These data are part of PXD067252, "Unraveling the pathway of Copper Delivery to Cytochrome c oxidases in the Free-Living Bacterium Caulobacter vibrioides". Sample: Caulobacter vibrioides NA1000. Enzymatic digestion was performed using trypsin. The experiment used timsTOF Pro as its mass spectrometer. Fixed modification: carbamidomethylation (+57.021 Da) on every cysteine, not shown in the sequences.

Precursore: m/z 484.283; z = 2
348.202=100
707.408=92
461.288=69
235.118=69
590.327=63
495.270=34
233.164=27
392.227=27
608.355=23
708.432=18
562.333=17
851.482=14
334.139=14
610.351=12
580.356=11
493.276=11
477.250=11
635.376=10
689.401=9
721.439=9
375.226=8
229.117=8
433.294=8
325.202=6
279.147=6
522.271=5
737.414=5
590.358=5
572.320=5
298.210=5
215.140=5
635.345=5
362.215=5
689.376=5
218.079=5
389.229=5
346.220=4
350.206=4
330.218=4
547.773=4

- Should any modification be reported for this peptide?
  Nope.

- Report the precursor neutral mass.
  966.551 Da, the result of (m/z minus 1.00728) times 2.

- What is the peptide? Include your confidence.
  FIPHIIEV
Conf.: 0.99

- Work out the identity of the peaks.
  348.202  internal IPH
707.408  y6
461.288  internal IPHI
590.327  internal PHIIE
495.270  b4
233.164  a2
608.355  b5
610.351  y5
580.356  a5
493.276  internal HIIE
689.401  y6-H2O
721.439  b6
229.117  y2-H2O
330.218  a3

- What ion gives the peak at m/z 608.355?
  Peak m/z 608.355 -> b5: the first 5 residues (FIPHI), charge 1+.